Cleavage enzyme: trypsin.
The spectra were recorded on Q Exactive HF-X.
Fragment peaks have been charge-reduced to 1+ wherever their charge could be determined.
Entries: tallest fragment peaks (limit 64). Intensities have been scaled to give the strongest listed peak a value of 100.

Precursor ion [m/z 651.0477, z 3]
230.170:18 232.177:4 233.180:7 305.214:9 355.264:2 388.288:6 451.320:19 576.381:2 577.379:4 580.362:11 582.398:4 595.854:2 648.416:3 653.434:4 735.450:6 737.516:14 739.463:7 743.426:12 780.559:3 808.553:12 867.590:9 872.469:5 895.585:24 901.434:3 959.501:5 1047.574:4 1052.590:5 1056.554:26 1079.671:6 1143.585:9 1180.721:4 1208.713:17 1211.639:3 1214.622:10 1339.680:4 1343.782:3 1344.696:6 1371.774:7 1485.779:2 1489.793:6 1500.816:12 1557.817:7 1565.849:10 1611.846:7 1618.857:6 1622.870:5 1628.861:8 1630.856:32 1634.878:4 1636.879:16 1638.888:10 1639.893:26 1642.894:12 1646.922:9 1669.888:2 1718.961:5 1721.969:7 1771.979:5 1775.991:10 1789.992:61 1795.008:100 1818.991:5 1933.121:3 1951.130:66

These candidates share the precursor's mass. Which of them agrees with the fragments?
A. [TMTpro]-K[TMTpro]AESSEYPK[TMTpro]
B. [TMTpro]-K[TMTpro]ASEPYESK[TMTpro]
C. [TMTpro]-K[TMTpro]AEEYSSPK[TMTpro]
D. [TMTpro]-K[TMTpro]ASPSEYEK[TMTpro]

D, namely [TMTpro]-K[TMTpro]ASPSEYEK[TMTpro]. Tally of matched b and y ions: 6 for A, 8 for B, 6 for C and 15 for D.

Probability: 99%
Annotated peaks: 451.320 y1+; 580.362 y2+; 743.426 y3+; 872.469 y4+; 959.501 y5+; 1056.554 y6+; 1143.585 y7+; 1214.622 y8+; 737.516 b1+; 808.553 b2+; 895.585 b3+; 1079.671 b5+; 1208.713 b6+; 1371.774 b7+; 1500.816 b8+; 595.854 b6-H2O++; 780.559 a2+; 867.590 a3+; 1180.721 a6+; 1343.782 a7+; 1951.130 parent+; 305.214 cleaved tag